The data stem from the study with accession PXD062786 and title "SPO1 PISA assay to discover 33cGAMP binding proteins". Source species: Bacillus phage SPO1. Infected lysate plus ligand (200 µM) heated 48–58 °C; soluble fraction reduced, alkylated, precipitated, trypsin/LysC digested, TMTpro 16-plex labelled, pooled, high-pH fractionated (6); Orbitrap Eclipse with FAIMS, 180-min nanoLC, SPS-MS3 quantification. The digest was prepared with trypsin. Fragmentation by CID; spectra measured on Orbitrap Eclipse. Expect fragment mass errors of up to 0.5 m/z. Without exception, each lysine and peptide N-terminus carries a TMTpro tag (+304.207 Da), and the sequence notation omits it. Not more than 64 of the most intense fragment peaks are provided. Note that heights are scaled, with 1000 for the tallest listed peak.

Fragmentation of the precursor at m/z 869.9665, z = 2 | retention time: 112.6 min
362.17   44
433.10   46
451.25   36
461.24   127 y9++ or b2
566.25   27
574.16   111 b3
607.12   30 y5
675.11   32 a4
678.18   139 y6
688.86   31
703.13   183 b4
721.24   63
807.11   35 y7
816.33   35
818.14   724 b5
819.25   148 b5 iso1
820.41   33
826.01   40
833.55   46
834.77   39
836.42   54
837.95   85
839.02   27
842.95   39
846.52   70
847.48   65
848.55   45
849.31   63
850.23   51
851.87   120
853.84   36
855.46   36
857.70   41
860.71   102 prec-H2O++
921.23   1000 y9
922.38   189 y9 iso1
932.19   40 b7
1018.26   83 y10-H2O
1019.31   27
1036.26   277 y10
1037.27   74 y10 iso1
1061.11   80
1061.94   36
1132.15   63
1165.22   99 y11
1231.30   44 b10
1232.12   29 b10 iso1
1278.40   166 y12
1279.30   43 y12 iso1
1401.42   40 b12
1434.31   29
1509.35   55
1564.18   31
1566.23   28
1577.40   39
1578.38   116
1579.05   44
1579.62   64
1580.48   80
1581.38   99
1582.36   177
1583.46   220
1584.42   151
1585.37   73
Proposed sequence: GVLEN[Deamidated]GGEAVGLYR
Est. probability: 0.98
Alternatives: none
Mods: deamidation on N5 | Chemical formula: C70[13C]7H124N18[15N]2O25 | Monoisotopic mass: 1737.9222 Da | Error: -2.2 ppm | Intensity explained: 59% | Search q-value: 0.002 | Measured neutral mass: 1737.918 Da | Residues whose order the peaks leave open: G1-V2, G11-L12, Y13-R14